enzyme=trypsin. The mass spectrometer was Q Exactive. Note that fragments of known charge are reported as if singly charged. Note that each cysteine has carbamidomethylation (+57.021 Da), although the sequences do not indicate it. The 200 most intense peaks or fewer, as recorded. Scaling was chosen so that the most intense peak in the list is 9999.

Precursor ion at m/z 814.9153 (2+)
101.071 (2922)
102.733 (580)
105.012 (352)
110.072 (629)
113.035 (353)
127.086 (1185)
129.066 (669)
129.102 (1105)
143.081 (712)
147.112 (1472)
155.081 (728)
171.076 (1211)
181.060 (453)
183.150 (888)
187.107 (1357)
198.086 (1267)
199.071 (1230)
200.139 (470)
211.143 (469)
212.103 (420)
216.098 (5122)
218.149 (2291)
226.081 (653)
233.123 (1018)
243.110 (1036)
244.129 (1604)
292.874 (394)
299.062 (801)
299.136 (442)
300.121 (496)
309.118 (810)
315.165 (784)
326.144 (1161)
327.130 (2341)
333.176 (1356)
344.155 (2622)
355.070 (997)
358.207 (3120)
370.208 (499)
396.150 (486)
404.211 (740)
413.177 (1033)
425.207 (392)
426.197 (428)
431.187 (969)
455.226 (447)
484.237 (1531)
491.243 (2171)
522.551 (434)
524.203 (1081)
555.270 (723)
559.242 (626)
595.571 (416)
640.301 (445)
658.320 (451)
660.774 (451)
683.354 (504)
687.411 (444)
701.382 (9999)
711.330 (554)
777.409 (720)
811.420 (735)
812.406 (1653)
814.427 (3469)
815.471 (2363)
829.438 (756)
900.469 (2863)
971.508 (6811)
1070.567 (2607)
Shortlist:
1) TNQSQVAAQPLSADAK	99%
Modifications: none | Elemental formula: C67H113N21O26 | Explained intensity: 67% | Bonds covered: 13 of 15 | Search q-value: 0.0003 | Observed mass: 1627.816 Da | Order not shown by the fragments: T1-N2, P10-L11
Explained peaks: 101.071 is immonium Q; 129.102 is y1-H2O; 143.081 is int AA; 147.112 is y1; 183.150 is int PL-CO; 198.086 is b2-H2O; 199.071 is b2-NH3; 200.139 is y2-H2O; 211.143 is int PL; 216.098 is b2; 218.149 is y2; 243.110 is int NQ; 315.165 is y3-H2O; 326.144 is b3-H2O; 327.130 is b3-NH3; 333.176 is y3; 344.155 is b3; 370.208 is int QVAA; 404.211 is y4; 413.177 is b4-H2O; 431.187 is b4; 484.237 is int PLSAD; 491.243 is y5; 559.242 is b5; 640.301 is b6-H2O; 658.320 is b6; 701.382 is y7; 711.330 is b7-H2O; 811.420 is y8-H2O; 812.406 is y8-NH3; 829.438 is y8; 900.469 is y9; 971.508 is y10; 1070.567 is y11